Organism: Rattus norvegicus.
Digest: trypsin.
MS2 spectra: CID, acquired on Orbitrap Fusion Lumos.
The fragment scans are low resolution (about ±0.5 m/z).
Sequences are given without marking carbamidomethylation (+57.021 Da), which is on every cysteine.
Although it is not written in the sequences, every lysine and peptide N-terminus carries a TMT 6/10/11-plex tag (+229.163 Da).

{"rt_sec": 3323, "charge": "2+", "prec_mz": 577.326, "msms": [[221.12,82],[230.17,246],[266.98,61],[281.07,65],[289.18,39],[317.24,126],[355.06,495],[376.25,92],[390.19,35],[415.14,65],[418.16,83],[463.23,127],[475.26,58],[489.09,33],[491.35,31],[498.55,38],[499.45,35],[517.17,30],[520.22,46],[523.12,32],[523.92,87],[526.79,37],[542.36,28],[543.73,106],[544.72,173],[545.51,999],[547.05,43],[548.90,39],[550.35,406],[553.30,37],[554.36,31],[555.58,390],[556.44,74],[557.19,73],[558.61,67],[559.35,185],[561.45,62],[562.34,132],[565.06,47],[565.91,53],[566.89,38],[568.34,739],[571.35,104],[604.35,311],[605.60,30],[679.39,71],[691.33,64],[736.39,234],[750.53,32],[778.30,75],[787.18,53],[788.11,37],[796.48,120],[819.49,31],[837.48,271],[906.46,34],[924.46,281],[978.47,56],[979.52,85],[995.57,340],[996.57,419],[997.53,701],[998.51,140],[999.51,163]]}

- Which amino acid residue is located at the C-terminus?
  Lysine, i.e. K.

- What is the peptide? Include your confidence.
  STGESSK
Probability correct: 99%
Alternative assignments: n/a

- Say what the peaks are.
  376.25 y1; 463.23 y2; 550.35 y3; 679.39 y4; 736.39 y5; 837.48 y6; 317.24 b1; 418.16 b2; 475.26 b3; 604.35 b4; 691.33 b5; 778.30 b6; 819.49 y6-H2O; 289.18 a1; 390.19 a2; 568.34 p-H2O²⁺

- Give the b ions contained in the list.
  b1, b2, b3, b4, b5 and b6.